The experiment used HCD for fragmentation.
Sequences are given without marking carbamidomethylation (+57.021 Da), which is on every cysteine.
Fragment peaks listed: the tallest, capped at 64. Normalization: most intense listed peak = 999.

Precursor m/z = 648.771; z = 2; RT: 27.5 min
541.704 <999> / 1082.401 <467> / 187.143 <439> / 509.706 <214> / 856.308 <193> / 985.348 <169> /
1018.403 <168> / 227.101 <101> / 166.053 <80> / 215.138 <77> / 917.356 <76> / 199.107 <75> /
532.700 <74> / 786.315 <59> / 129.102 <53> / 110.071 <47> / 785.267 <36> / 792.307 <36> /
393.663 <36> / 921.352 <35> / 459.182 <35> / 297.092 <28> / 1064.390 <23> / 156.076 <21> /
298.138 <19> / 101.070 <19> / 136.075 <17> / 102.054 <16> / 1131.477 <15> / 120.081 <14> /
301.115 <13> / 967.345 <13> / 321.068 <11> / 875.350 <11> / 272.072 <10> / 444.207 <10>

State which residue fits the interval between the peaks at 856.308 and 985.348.
The distance between the peaks is 129.040, which fits the residue mass of glutamate (E), 129.043.

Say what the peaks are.
166.053	y1
297.092	y2
785.267	y6
856.308	y7
985.348	y8
1082.401	y9
541.704	y9^2
215.138	b2
1131.477	b10
792.307	y7-CH4SO
921.352	y8-CH4SO
967.345	y8-H2O
1018.403	y9-CH4SO
1064.390	y9-H2O
509.706	y9-CH4SO^2
532.700	y9-H2O^2
187.143	a2
199.107	int PE-CO
227.101	int PE
298.138	int PEA
102.054	Imm-E

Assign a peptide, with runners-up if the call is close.
TIPEACRGDMM(+15.99)
Match confidence: 95%

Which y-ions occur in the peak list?
y1, y2, y6, y7, y8 and y9.

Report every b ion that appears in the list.
b2 and b10.